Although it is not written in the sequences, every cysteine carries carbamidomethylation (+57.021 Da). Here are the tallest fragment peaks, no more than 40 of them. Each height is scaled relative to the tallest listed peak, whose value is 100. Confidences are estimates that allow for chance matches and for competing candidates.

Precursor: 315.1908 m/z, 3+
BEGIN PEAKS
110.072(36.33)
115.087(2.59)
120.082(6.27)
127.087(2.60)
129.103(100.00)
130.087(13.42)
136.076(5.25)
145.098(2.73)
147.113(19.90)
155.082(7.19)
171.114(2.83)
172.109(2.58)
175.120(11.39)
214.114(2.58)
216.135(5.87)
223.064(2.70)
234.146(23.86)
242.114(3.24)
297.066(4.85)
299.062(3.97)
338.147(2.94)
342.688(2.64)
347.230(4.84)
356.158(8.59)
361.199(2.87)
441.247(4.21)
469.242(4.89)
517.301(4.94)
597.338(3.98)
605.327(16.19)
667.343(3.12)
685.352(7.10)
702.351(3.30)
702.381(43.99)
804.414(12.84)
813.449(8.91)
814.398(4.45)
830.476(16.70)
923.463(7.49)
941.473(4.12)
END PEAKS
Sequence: IKPGSNISK
Confidence: secure, 99%
Other candidates: n/a
Molecular formula: C41H74N12O13
Monoisotopic mass: 942.5498 Da
Precursor error: +0.8 ppm
Intensity explained: 66%
Backbone bonds with an ion: 6 of 8
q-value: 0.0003
From protein: Putative helicase MOV-10 (Mov10, P23249)
Location: 93-101
Measured neutral mass: 942.551 Da
Assignments: 129.103 y1-H2O; 702.381 y7; 234.146 y2; 147.113 y1; 830.476 y8; 605.327 y6; 130.087 y1-NH3; 813.449 y8-NH3; 356.158 int. PGSN; 685.352 y7-NH3; 216.135 y2-H2O; 469.242 int. PGSNI; 347.230 y3; 597.338 b6; 242.114 int. PGS; 342.688 y7-H2O(2+)

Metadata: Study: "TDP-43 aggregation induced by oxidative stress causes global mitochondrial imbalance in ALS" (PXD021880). Sample species: Mus musculus. The enzyme used for digestion was trypsin. MS used: Q Exactive HF. Multiply charged fragments may be listed at their singly charged m/z, since the data were charge-deconvoluted.